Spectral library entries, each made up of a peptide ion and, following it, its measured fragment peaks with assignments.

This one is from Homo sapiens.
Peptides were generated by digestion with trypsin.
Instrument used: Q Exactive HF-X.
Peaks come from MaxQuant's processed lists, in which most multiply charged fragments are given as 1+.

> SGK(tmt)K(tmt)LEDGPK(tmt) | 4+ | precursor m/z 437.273
```text
- mz=230.170 height=1000 label=intact tag
- mz=376.276 height=451 label=y1
- mz=859.576 height=439 label=b4
- mz=1747.069 height=324
- mz=831.581 height=233 label=a4
- mz=473.328 height=228 label=y2
- mz=330.270 height=186
- mz=1588.943 height=181
- mz=237.168 height=181 label=y2^2
- mz=530.350 height=166 label=y3
- mz=145.061 height=153 label=b2
- mz=313.245 height=122
- mz=1216.730 height=107 label=b7
- mz=772.544 height=101 label=internal-GK(tmt)K(tmt)
- mz=972.660 height=95 label=b5
- mz=645.377 height=88 label=y4
- mz=1273.752 height=86 label=b8
- mz=1591.040 height=84
- mz=472.836 height=78
- mz=117.066 height=73 label=a2
- mz=1101.703 height=72 label=b6
- mz=502.319 height=72 label=b3
- mz=1431.812 height=70
- mz=420.045 height=64
- mz=175.119 height=63
- mz=136.062 height=58
- mz=715.523 height=48 label=internal-K(tmt)K(tmt)
- mz=944.667 height=45 label=a5
- mz=188.160 height=45
- mz=102.055 height=43 label=imm. E
- mz=1003.631 height=41
- mz=176.160 height=40
- mz=386.260 height=40
- mz=1073.709 height=39 label=a6
- mz=157.126 height=37
- mz=756.407 height=37 label=y5-H2O
- mz=1571.918 height=34
- mz=402.035 height=34
- mz=1059.603 height=33
- mz=376.075 height=32
```
Estimated confidence: very high, 99%